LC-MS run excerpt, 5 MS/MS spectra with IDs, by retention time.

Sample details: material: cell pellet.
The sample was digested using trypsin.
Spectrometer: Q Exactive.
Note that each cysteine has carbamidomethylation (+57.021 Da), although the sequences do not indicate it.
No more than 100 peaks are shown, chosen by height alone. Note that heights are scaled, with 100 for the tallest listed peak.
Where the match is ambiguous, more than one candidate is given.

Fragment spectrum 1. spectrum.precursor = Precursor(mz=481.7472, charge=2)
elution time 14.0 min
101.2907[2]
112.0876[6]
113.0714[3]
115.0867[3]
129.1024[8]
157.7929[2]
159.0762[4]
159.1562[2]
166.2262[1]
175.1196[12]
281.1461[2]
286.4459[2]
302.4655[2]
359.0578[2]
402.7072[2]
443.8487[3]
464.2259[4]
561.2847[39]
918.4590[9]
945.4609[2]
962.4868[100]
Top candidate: TGSRPGMTR
Assignment confidence: 95%
PTMs: none
Matched intensity: 81%
Bonds covered: 4 of 8
Peak annotations:
| m/z | ion |
|---|---|
| 175.1196 | y1 |
| 464.2259 | y4 |
| 561.2847 | y5 |
| 281.1461 | y5^2 |
| 402.7072 | y7^2 |
| 159.0762 | b2 |
| 962.4868 | p |
| 112.0876 | imm(R-NH3) |

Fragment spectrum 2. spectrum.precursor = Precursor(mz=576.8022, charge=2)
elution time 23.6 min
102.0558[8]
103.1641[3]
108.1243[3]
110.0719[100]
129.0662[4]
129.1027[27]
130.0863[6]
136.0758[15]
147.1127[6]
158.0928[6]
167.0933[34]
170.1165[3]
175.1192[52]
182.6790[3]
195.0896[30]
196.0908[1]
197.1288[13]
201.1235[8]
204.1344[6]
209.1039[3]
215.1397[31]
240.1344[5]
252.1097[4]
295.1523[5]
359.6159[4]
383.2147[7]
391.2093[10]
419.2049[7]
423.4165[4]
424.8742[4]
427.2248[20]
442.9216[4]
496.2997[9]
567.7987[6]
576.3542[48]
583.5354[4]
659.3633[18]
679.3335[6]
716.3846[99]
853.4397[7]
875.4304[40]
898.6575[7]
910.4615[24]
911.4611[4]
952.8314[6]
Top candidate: EIGHGYLAHR
Assignment confidence: 99%
PTMs: none
Matched intensity: 69%
Bonds covered: 7 of 9
Peak annotations:
| m/z | ion |
|---|---|
| 175.1192 | y1 |
| 383.2147 | y3 |
| 496.2997 | y4 |
| 659.3633 | y5 |
| 716.3846 | y6 |
| 853.4397 | y7 |
| 427.2248 | y7^2 |
| 910.4615 | y8 |
| 158.0928 | y1-NH3 |
| 295.1523 | y2-NH3 |
| 419.2049 | b4-H2O |
| 102.0558 | a1 |
| 215.1397 | a2 |
| 567.7987 | p-H2O^2 |
| 167.0933 | internal-GH-CO |
| 195.0896 | internal-GH |
| 209.1039 | internal-AH |
| 252.1097 | internal-GHG |
| 110.0719 | imm(H) |
| 136.0758 | imm(Y) |
| 196.0908 | internal-GH isotope |
| 911.4611 | y8 isotope |

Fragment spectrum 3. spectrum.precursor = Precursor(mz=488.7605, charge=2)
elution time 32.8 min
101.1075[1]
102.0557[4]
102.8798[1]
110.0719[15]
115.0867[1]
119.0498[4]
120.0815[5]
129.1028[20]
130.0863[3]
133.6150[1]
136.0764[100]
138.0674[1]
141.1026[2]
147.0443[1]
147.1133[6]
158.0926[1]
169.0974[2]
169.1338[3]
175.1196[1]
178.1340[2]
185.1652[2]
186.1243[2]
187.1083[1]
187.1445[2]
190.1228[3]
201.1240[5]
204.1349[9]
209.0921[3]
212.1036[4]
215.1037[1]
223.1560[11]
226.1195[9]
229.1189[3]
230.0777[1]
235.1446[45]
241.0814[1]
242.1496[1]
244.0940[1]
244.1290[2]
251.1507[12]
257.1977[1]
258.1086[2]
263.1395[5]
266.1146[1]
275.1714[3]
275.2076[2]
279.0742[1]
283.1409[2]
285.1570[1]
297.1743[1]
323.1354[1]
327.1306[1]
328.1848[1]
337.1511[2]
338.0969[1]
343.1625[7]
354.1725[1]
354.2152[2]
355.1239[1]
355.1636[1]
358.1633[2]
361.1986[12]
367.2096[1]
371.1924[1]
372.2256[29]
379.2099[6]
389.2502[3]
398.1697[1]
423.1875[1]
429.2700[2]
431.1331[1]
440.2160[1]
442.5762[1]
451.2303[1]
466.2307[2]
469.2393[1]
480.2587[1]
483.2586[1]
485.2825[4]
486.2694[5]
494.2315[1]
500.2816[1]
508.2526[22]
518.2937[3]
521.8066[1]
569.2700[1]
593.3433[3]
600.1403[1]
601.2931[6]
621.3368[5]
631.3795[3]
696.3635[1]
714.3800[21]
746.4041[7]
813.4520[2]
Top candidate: YVLDNPAGK
Assignment confidence: 99%
PTMs: none
Matched intensity: 63%
Bonds covered: 8 of 8
Peak annotations:
| m/z | ion |
|---|---|
| 147.1133 | y1 |
| 204.1349 | y2 |
| 275.1714 | y3 |
| 372.2256 | y4 |
| 486.2694 | y5 |
| 601.2931 | y6 |
| 714.3800 | y7 |
| 813.4520 | y8 |
| 263.1395 | b2 |
| 129.1028 | y1-H2O |
| 130.0863 | y1-NH3 |
| 186.1243 | y2-H2O |
| 187.1083 | y2-NH3 |
| 354.2152 | y4-H2O |
| 469.2393 | y5-NH3 |
| 696.3635 | y7-H2O |
| 235.1446 | a2 |
| 141.1026 | internal-PA-CO |
| 169.0974 | internal-PA |
| 201.1240 | internal-LD-CO |
| 212.1036 | internal-NP |
| 226.1195 | internal-PAG |
| 229.1189 | internal-LD |
| 230.0777 | internal-DN |
| 283.1409 | internal-NPA |
| 327.1306 | internal-DNP |
| 343.1625 | internal-LDN |
| 398.1697 | internal-DNPA |
| 440.2160 | internal-LDNP |
| 101.1075 | imm(K) |
| 136.0764 | imm(Y) |
Looks chimeric with: HIQEIVDLENKK (3+, m/z 489.27): b2 251.1507, y2 275.2076, b3 379.2099, y3 389.2502, b4 508.2526, y4 518.2937, b5 621.3368, y5 631.3795, y6 746.4041

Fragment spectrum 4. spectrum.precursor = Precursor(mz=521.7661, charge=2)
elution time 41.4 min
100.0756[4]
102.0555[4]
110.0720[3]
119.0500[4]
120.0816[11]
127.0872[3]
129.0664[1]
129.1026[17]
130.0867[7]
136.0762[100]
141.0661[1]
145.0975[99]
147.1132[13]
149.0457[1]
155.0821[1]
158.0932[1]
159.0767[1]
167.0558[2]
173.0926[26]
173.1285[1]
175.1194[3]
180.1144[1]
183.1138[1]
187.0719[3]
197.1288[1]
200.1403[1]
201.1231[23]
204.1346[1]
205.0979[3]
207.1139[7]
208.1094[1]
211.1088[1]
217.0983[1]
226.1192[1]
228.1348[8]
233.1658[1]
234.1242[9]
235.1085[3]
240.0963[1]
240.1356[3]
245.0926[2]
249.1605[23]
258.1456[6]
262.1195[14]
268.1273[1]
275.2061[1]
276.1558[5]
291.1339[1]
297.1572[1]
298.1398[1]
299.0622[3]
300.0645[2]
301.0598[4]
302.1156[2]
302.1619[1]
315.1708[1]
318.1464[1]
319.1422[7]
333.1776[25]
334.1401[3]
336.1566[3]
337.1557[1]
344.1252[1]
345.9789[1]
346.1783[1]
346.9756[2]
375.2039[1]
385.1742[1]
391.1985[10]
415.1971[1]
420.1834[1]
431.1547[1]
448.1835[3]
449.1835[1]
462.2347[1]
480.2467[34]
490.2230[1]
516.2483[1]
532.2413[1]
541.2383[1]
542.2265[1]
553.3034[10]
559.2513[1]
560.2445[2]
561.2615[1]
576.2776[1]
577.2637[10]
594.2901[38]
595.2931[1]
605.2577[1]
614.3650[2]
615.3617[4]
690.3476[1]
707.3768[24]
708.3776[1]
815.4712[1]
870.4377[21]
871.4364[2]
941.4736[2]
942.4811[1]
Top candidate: TAYINFGEK
Assignment confidence: 99%
PTMs: none
Matched intensity: 80%
Bonds covered: 8 of 8
Peak annotations:
| m/z | ion |
|---|---|
| 147.1132 | y1 |
| 276.1558 | y2 |
| 333.1776 | y3 |
| 480.2467 | y4 |
| 594.2901 | y5 |
| 707.3768 | y6 |
| 870.4377 | y7 |
| 941.4736 | y8 |
| 173.0926 | b2 |
| 336.1566 | b3 |
| 129.1026 | y1-H2O |
| 130.0867 | y1-NH3 |
| 258.1456 | y2-H2O |
| 315.1708 | y3-H2O |
| 462.2347 | y4-H2O |
| 576.2776 | y5-H2O |
| 577.2637 | y5-NH3 |
| 690.3476 | y6-NH3 |
| 155.0821 | b2-H2O |
| 318.1464 | b3-H2O |
| 145.0975 | a2 |
| 159.0767 | internal-GE-CO |
| 187.0719 | internal-GE |
| 200.1403 | internal-IN-CO |
| 205.0979 | internal-FG |
| 207.1139 | internal-AY-CO |
| 228.1348 | internal-IN |
| 234.1242 | internal-NF-CO |
| 235.1085 | internal-AY |
| 262.1195 | internal-NF |
| 319.1422 | internal-NFG |
| 334.1401 | internal-FGE |
| 375.2039 | internal-INF |
| 391.1985 | internal-YIN |
| 448.1835 | internal-NFGE |
| 102.0555 | imm(E) |
| 120.0816 | imm(F) |
| 136.0762 | imm(Y) |
| 449.1835 | internal-NFGE isotope |
| 595.2931 | y5 isotope |
| 708.3776 | y6 isotope |
| 871.4364 | y7 isotope |
| 942.4811 | y8 isotope |

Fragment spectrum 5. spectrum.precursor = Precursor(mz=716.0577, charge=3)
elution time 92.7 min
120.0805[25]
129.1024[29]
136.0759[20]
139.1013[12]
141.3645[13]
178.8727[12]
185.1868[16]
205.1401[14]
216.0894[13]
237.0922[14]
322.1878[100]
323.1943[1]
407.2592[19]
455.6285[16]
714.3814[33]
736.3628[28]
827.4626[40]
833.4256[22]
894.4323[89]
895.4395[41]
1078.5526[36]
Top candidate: KQSGLAELLQAISALEGDFR
Assignment confidence: 90%
PTMs: none
Matched intensity: 66%
Bonds covered: 6 of 19
Peak annotations:
| m/z | ion |
|---|---|
| 322.1878 | y2 |
| 736.3628 | y6 |
| 894.4323 | y8 |
| 1078.5526 | y10 |
| 714.3814 | b7 |
| 827.4626 | b8 |
| 120.0805 | b2-H2O^2 |
| 323.1943 | y2 isotope |
| 895.4395 | y8 isotope |